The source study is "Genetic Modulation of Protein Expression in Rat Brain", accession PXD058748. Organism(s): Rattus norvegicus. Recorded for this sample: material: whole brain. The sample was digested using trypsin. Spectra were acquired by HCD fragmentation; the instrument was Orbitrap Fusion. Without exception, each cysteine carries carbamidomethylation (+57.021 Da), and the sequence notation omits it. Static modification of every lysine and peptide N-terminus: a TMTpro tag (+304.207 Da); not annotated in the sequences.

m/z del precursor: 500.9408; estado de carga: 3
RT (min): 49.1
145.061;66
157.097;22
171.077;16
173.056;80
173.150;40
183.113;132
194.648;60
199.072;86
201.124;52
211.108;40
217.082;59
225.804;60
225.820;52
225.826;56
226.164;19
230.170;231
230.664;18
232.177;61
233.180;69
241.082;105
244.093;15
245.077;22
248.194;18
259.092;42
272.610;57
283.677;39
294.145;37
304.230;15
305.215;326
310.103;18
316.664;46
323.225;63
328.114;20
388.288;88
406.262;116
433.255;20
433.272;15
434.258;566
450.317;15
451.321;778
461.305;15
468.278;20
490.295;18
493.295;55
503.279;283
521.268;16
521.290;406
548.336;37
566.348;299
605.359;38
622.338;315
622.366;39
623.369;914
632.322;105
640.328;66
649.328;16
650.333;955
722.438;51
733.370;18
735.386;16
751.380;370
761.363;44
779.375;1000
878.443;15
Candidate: ESEEVGDK
Assignment confidence: very strong, 99%
Calculated mass: 1499.7964 Da
Mass error: +2.7 ppm
Matched intensity: 82%
Cleavages seen: 7 of 7
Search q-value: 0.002
Protein: Microtubule-associated protein 2 (Map2, P15146)
Precursor neutral mass: 1499.801 Da
Annotation:
145.061;66 internal GD-CO
157.097;22 internal VG
171.077;16 unknown
173.056;80 internal GD
173.150;40 unknown
183.113;132 unknown
194.648;60 unknown
199.072;86 internal SE-H2O
201.124;52 unknown
211.108;40 unknown
217.082;59 internal SE
225.804;60 unknown
225.820;52 unknown
225.826;56 unknown
226.164;19 y1 2+
230.170;231 unknown
230.664;18 unknown
232.177;61 unknown
233.180;69 unknown
241.082;105 internal EE-H2O
244.093;15 unknown
245.077;22 unknown
248.194;18 unknown
259.092;42 internal EE
272.610;57 unknown
283.677;39 y2 2+
294.145;37 unknown
304.230;15 unknown
305.215;326 intact tag
310.103;18 unknown
316.664;46 unknown
323.225;63 unknown
328.114;20 unknown
388.288;88 unknown
406.262;116 a1
433.255;20 unknown
433.272;15 unknown
434.258;566 b1
450.317;15 unknown
451.321;778 y1
461.305;15 unknown
468.278;20 unknown
490.295;18 unknown
493.295;55 a2
503.279;283 b2-H2O
521.268;16 unknown
521.290;406 b2
548.336;37 y2-H2O
566.348;299 y2
605.359;38 y3-H2O
622.338;315 a3
622.366;39 unknown
623.369;914 y3
632.322;105 b3-H2O
640.328;66 unknown
649.328;16 unknown
650.333;955 b3
722.438;51 y4
733.370;18 unknown
735.386;16 unknown
751.380;370 a4
761.363;44 b4-H2O
779.375;1000 b4
878.443;15 b5